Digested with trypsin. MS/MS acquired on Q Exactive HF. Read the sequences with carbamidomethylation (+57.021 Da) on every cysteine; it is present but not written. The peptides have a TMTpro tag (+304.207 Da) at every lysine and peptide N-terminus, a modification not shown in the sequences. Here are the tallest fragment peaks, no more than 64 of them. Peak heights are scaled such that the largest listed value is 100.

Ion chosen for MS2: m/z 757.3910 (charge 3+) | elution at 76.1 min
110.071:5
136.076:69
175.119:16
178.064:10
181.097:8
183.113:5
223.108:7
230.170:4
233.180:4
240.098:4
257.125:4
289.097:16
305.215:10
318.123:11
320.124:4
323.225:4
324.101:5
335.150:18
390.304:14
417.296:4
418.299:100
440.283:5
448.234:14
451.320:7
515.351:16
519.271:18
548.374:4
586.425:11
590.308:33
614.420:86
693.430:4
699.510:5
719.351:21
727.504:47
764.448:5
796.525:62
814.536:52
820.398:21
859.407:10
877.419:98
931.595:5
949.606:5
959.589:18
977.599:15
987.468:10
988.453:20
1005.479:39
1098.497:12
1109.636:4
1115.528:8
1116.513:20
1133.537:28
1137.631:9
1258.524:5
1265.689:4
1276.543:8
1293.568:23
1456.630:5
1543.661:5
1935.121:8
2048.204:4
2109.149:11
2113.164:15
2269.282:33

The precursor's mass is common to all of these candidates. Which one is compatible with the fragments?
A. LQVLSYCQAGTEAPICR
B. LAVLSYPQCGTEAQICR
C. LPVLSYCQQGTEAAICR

Option C: LPVLSYCQQGTEAAICR.

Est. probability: 0.99
Ion assignments: imm Y (136.076) | y1 (175.119) | internal QQ (257.125) | internal CQ (289.097) | intact tag (305.215) | y2-NH3 (318.123) | internal YC (324.101) | y2 (335.150) | a1 (390.304) | b1 (418.299) | y3 (448.234) | b2 (515.351) | y4 (519.271) | a3 (586.425) | y5 (590.308) | b3 (614.420) | a4 (699.510) | y6 (719.351) | b4 (727.504) | b5-H2O (796.525) | b5 (814.536) | y7 (820.398) | y8-H2O (859.407) | y8 (877.419) | a6 (949.606) | b6-H2O (959.589) | b6 (977.599) | y9-H2O (987.468) | y9-NH3 (988.453) | y9 (1005.479) | a7 (1109.636) | y10-H2O (1115.528) | y10-NH3 (1116.513) | y10 (1133.537) | b7 (1137.631) | b8 (1265.689) | y11-NH3 (1276.543) | y11 (1293.568) | y12 (1456.630) | y13 (1543.661)